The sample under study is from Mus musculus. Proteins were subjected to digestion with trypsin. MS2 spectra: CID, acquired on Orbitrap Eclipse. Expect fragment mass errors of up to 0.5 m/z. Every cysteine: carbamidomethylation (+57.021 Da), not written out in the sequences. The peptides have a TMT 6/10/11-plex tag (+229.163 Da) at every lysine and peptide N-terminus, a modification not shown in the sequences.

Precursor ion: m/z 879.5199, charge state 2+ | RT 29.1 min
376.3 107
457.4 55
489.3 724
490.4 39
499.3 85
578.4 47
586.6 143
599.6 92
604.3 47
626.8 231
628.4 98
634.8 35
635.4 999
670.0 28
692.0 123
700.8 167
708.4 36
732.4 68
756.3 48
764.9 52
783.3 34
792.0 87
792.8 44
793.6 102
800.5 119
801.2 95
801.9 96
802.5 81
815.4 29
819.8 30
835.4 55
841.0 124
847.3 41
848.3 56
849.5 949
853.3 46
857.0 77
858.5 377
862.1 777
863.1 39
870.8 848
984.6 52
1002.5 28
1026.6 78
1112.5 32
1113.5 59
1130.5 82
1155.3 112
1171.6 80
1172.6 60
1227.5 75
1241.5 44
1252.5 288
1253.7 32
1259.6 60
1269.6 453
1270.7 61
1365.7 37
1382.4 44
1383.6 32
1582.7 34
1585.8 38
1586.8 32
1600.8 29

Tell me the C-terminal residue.
That is lysine (K).

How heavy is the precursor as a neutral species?
M = (m/z − 1.00728) × 2 = 1757.025 Da.

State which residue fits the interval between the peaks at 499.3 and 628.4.
A gap of 129.1 fits glutamate (E), residue mass 129.0.

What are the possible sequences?
IREQNRQDIK [near certain, 99%]

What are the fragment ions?
b8^2 at 635.4; parent-H2O^2 at 870.8; y2 at 489.3; b8 at 1269.6; b9^2 at 692.0; y1 at 376.3; b3 at 628.4; b2 at 499.3; y7 at 1130.5; b6 at 1026.6; y4 at 732.4; b8 M+1 at 1270.7; y8 at 1259.6; y7-NH3 at 1113.5; y6-H2O at 984.6; y3 at 604.3; y2 M+1 at 490.4; b9-NH3 at 1365.7; y9^2 at 708.4; y7-H2O at 1112.5; y6 at 1002.5

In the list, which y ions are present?
y1, y2, y3, y4, y6, y7, y8 and y9.

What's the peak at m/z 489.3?
m/z 489.3 corresponds to y2, i.e. the last 2 residues (IK), charge 1+.

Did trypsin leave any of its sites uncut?
Cleavage did not occur after R2 and R6; the total is 2.

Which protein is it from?
Beta-adducin (Add2, Q9QYB8), residues 502 to 511.